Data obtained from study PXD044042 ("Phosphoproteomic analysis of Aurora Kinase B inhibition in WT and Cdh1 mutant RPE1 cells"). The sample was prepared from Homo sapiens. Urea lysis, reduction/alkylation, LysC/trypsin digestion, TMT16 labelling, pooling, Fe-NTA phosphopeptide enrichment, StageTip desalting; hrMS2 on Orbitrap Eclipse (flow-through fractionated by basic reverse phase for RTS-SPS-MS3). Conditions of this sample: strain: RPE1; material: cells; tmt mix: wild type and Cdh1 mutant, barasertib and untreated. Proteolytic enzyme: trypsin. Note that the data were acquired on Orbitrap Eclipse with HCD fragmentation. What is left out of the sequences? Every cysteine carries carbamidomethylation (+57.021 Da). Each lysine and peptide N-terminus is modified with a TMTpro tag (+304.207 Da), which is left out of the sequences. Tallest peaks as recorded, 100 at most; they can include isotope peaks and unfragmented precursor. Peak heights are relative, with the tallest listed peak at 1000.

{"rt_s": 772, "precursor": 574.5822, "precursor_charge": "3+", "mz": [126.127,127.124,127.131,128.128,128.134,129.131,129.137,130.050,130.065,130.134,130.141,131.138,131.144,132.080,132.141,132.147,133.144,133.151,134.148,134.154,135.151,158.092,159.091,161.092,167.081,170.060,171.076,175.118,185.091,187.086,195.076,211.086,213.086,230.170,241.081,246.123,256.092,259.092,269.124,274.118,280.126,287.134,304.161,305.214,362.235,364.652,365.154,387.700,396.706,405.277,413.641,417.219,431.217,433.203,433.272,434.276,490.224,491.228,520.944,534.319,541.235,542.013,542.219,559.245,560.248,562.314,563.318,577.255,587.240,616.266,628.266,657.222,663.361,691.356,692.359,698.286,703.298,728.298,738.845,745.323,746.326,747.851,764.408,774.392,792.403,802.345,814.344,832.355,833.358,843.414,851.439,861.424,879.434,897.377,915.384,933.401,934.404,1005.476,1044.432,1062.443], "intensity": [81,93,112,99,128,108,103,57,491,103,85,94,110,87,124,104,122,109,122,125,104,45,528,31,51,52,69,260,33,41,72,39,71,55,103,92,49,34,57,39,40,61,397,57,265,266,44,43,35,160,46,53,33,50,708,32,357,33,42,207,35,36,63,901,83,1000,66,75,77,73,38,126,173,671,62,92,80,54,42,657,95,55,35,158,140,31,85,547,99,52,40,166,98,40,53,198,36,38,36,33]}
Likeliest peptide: GAEETSWS[Phospho]GEER 0.99
Modified residues: phosphorylation on S8
Chemical formula: C62[13C]7H106N17[15N]2O30P
Theoretical neutral mass: 1720.7266 Da
Mass error: -1.1 ppm
Share of listed intensity explained: 79%
Cleavages seen: 11 of 11
Taxon: Homo sapiens
Observed mass: 1720.725 Da
Fragment assignments: 562.31 b3, 559.25 y5-H3PO4, 433.27 b2, 691.36 b4, 745.32 y6-H3PO4, 832.36 y7-H3PO4, 159.09 imm(W), 304.16 y2, 490.22 y4, 362.24 b1, 175.12 y1, 534.32 a3, 933.40 y8-H3PO4, 663.36 a4, 861.42 b6-H2O, 405.28 a2, 774.39 b5-H2O, 792.40 b5, 128.13 tag reporter, 657.22 y5, 134.15 tag reporter, 132.14 tag reporter, 133.14 tag reporter, 134.15 tag reporter, 127.13 tag reporter, 131.14 tag reporter, 133.15 tag reporter, 129.13 tag reporter, 132.15 tag reporter, 135.15 tag reporter, 129.14 tag reporter, 130.13 tag reporter, 241.08 internal EE-H2O, 128.13 tag reporter, 833.36 y7-H3PO4 M+1, 879.43 b6, 746.33 y6-H3PO4 M+1, 131.14 tag reporter, 127.12 tag reporter, 246.12 internal SW-CO, 130.14 tag reporter, 560.25 y5-H3PO4 M+1, 126.13 tag reporter, 563.32 b3 M+1, 692.36 b4 M+1, 287.13 y2-NH3, 305.21 intact tag, 433.20 y3, 413.64 y6-NH3++, 158.09 y1-NH3, 851.44 a6, 280.13 y5-H3PO4++, 274.12 internal SW, 934.40 y8-H3PO4 M+1, 764.41 a5, 259.09 internal EE, 491.23 y4 M+1, 1062.44 y9-H3PO4, 434.28 b2 M+1